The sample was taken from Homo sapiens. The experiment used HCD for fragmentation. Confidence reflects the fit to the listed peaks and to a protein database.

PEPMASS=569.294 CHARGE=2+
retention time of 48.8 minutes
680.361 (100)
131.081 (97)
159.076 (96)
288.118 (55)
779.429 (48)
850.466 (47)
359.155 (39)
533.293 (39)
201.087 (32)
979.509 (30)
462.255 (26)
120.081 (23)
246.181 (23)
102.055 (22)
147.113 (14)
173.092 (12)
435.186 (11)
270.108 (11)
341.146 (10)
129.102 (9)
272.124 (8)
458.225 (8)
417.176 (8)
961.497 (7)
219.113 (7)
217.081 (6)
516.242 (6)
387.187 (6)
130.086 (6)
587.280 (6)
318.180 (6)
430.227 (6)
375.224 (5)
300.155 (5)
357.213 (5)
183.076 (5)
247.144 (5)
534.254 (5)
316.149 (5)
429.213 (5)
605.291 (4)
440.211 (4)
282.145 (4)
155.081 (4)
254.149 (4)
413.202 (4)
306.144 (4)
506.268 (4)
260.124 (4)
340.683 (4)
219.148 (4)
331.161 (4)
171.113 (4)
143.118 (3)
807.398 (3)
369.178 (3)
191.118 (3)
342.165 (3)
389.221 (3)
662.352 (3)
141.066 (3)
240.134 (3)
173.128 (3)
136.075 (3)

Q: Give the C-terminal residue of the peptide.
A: K (lysine).

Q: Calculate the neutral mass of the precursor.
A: Subtract 1.00728 from the m/z and multiply the result by 2: 1136.573 Da.

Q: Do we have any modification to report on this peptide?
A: No, nothing to report.

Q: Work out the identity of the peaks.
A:
147.11,y1 +K
246.18,y2 +V
375.22,y3 +E
462.26,y4 +S
533.29,y5 +A
680.36,y6 +F
340.68,y6 2+
779.43,y7 +V
850.47,y8 +A
979.51,y9 +E
159.08,b2 +SA
288.12,b3 +E
359.16,b4 +A
458.23,b5 +V
605.29,b6 +F
129.10,y1-H2O
130.09,y1-NH3
357.21,y3-H2O
662.35,y6-H2O
961.50,y9-H2O
141.07,b2-H2O
270.11,b3-H2O
341.15,b4-H2O
440.21,b5-H2O
587.28,b6-H2O
131.08,a2
260.12,a3
331.16,a4
430.23,a5
143.12,int AV-CO
171.11,int AV
173.09,int AE-CO
183.08,int AE-H2O
191.12,int FA-CO
201.09,int AE
217.08,int SE
219.11,int FA
219.15,int VF-CO
247.14,int VF
272.12,int AEA
282.15,int EAV-H2O
300.16,int EAV
306.14,int FAS
316.15,int SEV
318.18,int AVF
387.19,int ASEV
435.19,int FASE
102.06,imm E
120.08,imm F

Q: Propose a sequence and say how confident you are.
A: SAEAVFASEVK
Posterior probability: 99%
Lower-ranked matches: n/a

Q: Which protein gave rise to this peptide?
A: rRNA 2'-O-methyltransferase fibrillarin (FBL, P22087), residues 274 to 284.

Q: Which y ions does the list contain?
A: y1, y2, y3, y4, y5, y6, y7, y8 and y9.